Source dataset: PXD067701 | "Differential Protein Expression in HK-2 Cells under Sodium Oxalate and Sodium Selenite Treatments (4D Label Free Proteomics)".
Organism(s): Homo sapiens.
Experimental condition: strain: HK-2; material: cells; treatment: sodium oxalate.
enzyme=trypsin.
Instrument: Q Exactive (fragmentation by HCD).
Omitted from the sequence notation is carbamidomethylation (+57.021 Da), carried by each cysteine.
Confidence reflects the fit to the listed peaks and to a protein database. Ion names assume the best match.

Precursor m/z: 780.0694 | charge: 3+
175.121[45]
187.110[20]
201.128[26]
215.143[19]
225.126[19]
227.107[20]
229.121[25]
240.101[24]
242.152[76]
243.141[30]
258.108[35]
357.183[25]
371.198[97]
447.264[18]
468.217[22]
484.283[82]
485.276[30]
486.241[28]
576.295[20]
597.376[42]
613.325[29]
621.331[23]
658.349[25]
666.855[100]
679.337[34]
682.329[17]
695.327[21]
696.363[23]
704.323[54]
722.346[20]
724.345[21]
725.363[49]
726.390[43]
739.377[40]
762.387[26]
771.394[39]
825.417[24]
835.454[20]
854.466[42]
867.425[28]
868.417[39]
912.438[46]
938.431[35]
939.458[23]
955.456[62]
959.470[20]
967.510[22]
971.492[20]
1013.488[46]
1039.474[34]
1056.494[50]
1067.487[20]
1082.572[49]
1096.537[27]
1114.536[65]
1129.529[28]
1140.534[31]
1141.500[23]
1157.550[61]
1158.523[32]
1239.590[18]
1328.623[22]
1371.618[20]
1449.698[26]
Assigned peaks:
y3: 447.264
y4: 576.295
y5: 739.377
y6: 868.417
y7: 955.456
y8: 1056.494
y9: 1157.550
y11: 1371.618
b2: 242.152
b3: 371.198
b4: 484.283
b5: 597.376
b6: 726.390
b7: 854.466
b9: 1082.572
b18^2: 1096.537
y5-17: 722.346
y7-17: 938.431
y8-17: 1039.474
y9-17: 1140.534
y10-17: 1239.590
b2-17: 225.126
int. QLD: 357.183
Hits:
  IQEIIEQLDVTTSEYEK[+43.0058]EK (strong, 85%)
Modifications: carbamylation on K17; Precursor mass error: +11.8 ppm; Explained intensity: 43%; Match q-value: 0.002; From protein: 60 kDa heat shock protein, mitochondrial (HSPD1, P10809); Protein's organism: Homo sapiens; Measured neutral mass: 2337.186 Da; Residues whose order the peaks leave open: I1-Q2, K17-E18